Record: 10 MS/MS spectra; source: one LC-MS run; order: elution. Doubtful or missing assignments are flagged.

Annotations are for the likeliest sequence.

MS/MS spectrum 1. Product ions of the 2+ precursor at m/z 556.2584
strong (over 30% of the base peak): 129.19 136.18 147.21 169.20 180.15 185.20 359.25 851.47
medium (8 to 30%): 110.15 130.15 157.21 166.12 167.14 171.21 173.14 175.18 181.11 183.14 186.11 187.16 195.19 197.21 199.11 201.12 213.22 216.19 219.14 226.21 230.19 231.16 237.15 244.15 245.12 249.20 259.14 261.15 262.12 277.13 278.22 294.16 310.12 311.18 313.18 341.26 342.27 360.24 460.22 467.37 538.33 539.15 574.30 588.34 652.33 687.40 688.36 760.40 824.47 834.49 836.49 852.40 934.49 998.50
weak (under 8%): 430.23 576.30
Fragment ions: y1-H2O+ = 129.19, immonium Y = 136.18, y1+ = 147.21, y2-H2O+ or b2-NH3+ = 244.15, b2+ = 261.15, y3+ = 359.25, y3+ iso1 = 360.24, y4+ = 460.22, b4+ = 538.33, y5+ = 574.30, b5+ = 652.33, y6+ = 688.36, y7+ = 851.47, y7+ iso1 = 852.40, y8+ = 998.50
Sequence: LM(ox)YNNTPDK, 99%
Molecular formula: C47H74N12O17S | Precursor error: +0.6 ppm | Protein match: 3-hydroxyacyl-CoA dehydrogenase type-2 (725274, A0A7M7G1R7) | Cleavage: one end was not made by the enzyme

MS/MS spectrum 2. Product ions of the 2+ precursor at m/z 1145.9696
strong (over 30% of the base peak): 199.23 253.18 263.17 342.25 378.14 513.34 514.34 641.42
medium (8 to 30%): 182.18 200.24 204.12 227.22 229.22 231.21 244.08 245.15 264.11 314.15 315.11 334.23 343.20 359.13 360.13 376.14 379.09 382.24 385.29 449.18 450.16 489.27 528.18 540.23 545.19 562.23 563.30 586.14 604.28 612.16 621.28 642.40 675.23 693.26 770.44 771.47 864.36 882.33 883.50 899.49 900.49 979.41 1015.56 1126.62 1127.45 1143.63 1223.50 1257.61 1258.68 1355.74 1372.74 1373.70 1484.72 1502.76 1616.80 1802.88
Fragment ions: a2+ = 199.23, b2+ = 227.22, a3+ = 314.15, b3+ = 342.25, y3+ = 376.14, b4+ = 489.27, y4+ = 513.34, b5+ = 604.28, y5+ = 641.42, b6+ = 675.23, y6+ = 770.44, y7+ = 899.49, b8-H2O+ = 900.49, b9-H2O+ or b17++ = 1015.56, y10+ = 1257.61, y11+ = 1372.74, y11+ iso1 = 1373.70, y12-NH3+ = 1484.72
Sequence: IIDM(ox)DANEDDQDEEKHDEL isolated at M+1, 98%
Molecular formula: C91H140N24O43S | Protein match: Heat shock protein 83 (412150, A0A7M7R608)

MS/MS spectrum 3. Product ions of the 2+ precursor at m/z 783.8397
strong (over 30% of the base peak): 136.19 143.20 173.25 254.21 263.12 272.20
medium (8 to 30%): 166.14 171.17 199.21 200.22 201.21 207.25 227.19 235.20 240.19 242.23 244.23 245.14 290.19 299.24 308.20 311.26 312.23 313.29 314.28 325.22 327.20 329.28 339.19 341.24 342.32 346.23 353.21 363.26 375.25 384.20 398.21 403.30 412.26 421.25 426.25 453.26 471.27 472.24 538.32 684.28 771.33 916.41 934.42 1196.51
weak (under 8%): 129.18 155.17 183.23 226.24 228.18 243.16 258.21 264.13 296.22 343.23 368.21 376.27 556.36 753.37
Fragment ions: immonium Y = 136.19, a2+ = 143.20, y1+ = 166.14, b2+ = 171.17, a3+ = 244.23, b3-H2O+ = 254.21, y2+ = 263.12, b3+ = 272.20, b4-H2O+ = 353.21, y3+ = 426.25, b7-NH3+ = 684.28, y10+ = 1196.51
Sequence: GITVSENESHSYPM(ox), 75%; or something unlisted, 25%

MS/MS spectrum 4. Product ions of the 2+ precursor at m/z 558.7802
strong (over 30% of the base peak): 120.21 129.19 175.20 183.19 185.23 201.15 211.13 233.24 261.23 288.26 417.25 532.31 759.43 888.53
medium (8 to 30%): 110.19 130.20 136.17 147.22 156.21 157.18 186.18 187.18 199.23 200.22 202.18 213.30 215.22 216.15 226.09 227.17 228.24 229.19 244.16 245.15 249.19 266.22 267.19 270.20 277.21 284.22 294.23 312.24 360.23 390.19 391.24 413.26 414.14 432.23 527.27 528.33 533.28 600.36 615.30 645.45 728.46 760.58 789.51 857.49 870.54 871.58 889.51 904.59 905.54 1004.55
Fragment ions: y1+ = 175.20, a2+ = 201.15, b2-H2O+ = 211.13, b2+ = 229.19, y2-H2O+ = 270.20, y2+ = 288.26, y3+ = 417.25, y4+ = 532.31, y4+ iso1 = 533.28, y5+ = 645.45, y6+ = 759.43, y6+ iso1 = 760.58, y7-H2O+ = 870.54, y7+ = 888.53, y7+ iso1 = 889.51
Sequence: EVENIDEIR, 99%
Molecular formula: C46H77N13O19 | Precursor error: -0.0 ppm | Protein match: Laminin subunit gamma-1 (LOC409474, A0A7M7MQZ9) | Cleavage: one end was not made by the enzyme

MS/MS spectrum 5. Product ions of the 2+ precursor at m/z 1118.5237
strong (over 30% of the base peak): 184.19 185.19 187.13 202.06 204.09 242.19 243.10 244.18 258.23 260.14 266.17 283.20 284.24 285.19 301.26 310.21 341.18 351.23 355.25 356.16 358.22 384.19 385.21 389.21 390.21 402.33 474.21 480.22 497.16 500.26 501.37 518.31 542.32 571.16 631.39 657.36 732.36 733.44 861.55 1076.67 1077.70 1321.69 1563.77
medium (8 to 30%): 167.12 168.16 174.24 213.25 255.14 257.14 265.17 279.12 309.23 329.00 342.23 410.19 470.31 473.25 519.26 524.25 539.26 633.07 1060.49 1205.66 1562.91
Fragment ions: a2+ = 174.24, b2-H2O+ = 184.19, b2+ = 202.06, y2-H2O+ = 257.14, b3-H2O+ = 283.20, b3+ = 301.26, b4-H2O+ = 384.19, b4-NH3+ = 385.21, y3+ = 389.21, b4+ = 402.33, y4+ = 518.31, y4+ iso1 = 519.26, b6-H2O+ = 542.32, y5+ = 631.39, y6+ = 732.36, y7+ = 861.55, y9+ = 1076.67, y9+ iso1 = 1077.70, y10+ = 1205.66, y13+ = 1562.91
Sequence: NSVTGTINQDETNETLENQK isolated at M+1, 98%
Molecular formula: C89H147N27O40 | Protein match: SAFB-like transcription modulator (LOC409788, A0A7M7LP27)

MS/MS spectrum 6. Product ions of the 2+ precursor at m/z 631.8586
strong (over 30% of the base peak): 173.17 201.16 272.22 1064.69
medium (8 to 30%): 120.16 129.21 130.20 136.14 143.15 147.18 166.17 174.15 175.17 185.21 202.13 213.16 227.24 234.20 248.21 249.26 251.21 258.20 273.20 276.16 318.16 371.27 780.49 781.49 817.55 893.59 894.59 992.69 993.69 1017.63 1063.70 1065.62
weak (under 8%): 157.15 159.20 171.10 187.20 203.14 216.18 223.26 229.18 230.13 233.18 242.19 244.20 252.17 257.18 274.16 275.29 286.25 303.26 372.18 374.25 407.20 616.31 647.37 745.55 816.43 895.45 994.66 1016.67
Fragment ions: y1-H2O+ = 129.21, immonium Y = 136.14, y1+ = 147.18, a2+ = 173.17, b2+ = 201.16, a3+ = 244.20, y2+ = 248.21, b3+ = 272.22, b4+ = 371.27, y5+ = 616.31, b6+ = 647.37
Sequence: SIAVLYRPDTK, 75%; or something unlisted, 25%

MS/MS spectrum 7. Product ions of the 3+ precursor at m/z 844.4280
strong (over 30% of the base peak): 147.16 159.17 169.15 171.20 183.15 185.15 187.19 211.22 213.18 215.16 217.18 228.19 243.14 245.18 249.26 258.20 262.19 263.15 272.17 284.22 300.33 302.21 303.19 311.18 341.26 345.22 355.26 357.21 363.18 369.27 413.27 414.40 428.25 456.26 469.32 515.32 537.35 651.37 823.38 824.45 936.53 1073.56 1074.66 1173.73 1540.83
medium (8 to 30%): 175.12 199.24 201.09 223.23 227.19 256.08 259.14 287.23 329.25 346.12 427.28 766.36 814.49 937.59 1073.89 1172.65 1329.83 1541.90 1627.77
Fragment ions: y1+ = 175.12, b2-NH3+ = 245.18, b2+ = 262.19, b3-H2O+ = 345.22, b3+ = 363.18, y5+ = 651.37, y6+ = 766.36, y15++ = 814.49, y7+ = 823.38, y7+ iso1 = 824.45, y8+ = 936.53, y8+ iso1 = 937.59, y9+ = 1073.56, y10+ = 1172.65, y14+ = 1540.83, y14+ iso1 = 1541.90, y15+ = 1627.77
Sequence: FNTISAVAVSPDGVVHIGDQANYR isolated at M+1, 99%
Molecular formula: C111H172N32O36 | Protein match: Tenascin-like protein (LOC410739, A0A7M7IE49)

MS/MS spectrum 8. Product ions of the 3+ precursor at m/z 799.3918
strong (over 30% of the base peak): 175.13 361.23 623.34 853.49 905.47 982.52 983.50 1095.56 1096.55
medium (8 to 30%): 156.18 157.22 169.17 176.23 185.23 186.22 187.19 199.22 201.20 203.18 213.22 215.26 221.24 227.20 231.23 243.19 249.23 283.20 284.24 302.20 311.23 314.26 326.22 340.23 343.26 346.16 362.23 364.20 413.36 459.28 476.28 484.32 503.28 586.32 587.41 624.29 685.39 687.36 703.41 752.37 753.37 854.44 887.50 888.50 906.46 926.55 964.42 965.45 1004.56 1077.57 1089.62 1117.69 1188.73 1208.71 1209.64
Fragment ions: a2+ or y1-H2O+ = 157.22, y1+ = 175.13, b2+ = 185.23, y3-H2O+ = 343.26, y3+ = 361.23, y3+ iso1 = 362.23, y4-NH3+ = 459.28, y4+ = 476.28, y5+ = 623.34, y5+ iso1 = 624.29, b7+ = 687.36, y6+ = 752.37, y6+ iso1 = 753.37, y7+ = 853.49, y7+ iso1 = 854.44, b9+ = 887.50, y8-H2O+ = 964.42, y8+ = 982.52, y8+ iso1 = 983.50, y9-H2O+ = 1077.57, b11+ = 1089.62, y9+ = 1095.56, y9+ iso1 = 1096.55, b12+ = 1188.73, y10+ = 1208.71, y10+ iso1 = 1209.64
Sequence: IAPAGNYTVSDVILETEFDGER, 99%
Molecular formula: C105H162N26O38 | Precursor error: -0.3 ppm | Protein match: H(+)-transporting two-sector ATPase (551093, A0A7M7II03) | Cleavage: one end was not made by the enzyme

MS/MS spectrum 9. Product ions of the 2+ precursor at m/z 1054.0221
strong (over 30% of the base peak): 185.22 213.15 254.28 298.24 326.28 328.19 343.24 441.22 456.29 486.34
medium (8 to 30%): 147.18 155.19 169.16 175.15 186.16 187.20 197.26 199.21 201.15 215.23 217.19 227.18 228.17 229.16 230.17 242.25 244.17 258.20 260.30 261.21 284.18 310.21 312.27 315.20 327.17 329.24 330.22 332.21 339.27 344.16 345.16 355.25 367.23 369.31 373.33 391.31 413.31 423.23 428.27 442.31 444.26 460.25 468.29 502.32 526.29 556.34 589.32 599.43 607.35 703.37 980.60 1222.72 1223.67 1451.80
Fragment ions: y1+ = 147.18, b2-H2O+ = 197.26, b2+ = 215.23, y2-H2O+ = 242.25, y2+ = 260.30, b3-H2O+ = 312.27, y3-H2O+ = 355.25, y3+ = 373.33, y4+ = 502.32, b9-NH3+ = 980.60, y10+ = 1222.72
Sequence: LTDPDLDINESDFQEILK isolated at M+2, 90%
Molecular formula: C92H145N21O35 | Protein match: Condensin complex subunit 1 (LOC412035, A0A7M7MPG7)

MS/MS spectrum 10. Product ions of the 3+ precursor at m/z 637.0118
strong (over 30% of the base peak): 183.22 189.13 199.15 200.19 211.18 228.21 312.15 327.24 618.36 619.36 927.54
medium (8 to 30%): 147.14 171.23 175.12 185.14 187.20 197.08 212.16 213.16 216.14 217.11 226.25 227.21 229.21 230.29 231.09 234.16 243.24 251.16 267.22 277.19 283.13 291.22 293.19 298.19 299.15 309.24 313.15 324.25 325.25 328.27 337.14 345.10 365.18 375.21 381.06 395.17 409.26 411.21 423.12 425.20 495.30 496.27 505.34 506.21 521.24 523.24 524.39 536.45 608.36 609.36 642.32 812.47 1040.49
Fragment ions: y1+ = 147.14, a2+ = 189.13, b2-H2O+ = 199.15, b2+ = 217.11, y2-NH3+ = 243.24, b3-H2O+ = 327.24, b3+ = 345.10, y4+ = 505.34, y5+ = 642.32, y7+ = 812.47, y8+ = 927.54, y9+ = 1040.49
Sequence: DTQVVQVVLDGIHNMLK, 99%
Molecular formula: C83H141N23O26S | Precursor error: -0.2 ppm | Protein match: Importin subunit alpha (412511, A0A7M7LQY8)

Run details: The sample was sourced from Apis mellifera. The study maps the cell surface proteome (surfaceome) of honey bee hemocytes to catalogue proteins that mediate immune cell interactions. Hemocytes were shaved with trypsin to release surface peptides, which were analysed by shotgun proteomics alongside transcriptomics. Sample conditions: material: hemocytes; extract: cell-surface tryptic shaving peptides. Digest: trypsin. The instrument was Orbitrap Exploris 240, and the fragmentation method was HCD. Fragment tolerance: 0.5 m/z.